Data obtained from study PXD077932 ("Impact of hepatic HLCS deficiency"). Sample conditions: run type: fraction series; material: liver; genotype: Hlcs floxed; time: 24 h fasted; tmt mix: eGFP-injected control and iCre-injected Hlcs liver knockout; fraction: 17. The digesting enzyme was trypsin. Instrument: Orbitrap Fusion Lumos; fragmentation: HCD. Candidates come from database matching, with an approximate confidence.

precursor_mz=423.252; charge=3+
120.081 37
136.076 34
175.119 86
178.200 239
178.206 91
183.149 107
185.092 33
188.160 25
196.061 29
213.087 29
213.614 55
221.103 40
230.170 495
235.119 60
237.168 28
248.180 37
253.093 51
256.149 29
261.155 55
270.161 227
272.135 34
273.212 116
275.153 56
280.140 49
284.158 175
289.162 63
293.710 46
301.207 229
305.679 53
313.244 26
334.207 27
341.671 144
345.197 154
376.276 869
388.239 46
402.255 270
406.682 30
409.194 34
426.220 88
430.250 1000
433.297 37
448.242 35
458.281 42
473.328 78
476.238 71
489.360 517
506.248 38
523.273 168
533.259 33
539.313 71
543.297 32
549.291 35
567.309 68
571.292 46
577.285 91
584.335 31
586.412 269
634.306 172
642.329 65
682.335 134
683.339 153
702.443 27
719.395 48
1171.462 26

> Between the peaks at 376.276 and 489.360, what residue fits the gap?
A gap of 113.084 fits leucine or isoleucine (L/I), residue mass 113.084.

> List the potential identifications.
[TMT6plex]-AEHDPLK[TMT6plex] [very strong, 99%]

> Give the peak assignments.
430.250 → b2+
376.276 → y1+
489.360 → y2+
230.170 → whole tag
402.255 → a2+
586.412 → y3+
301.207 → b1+
284.158 → b3++
341.671 → b4++
682.335 → b4+
273.212 → a1+
539.313 → a3+
567.309 → b3+
275.153 → b3-H2O++
253.093 → HD internal
293.710 → y3++
185.092 → DP-CO internal
213.087 → DP internal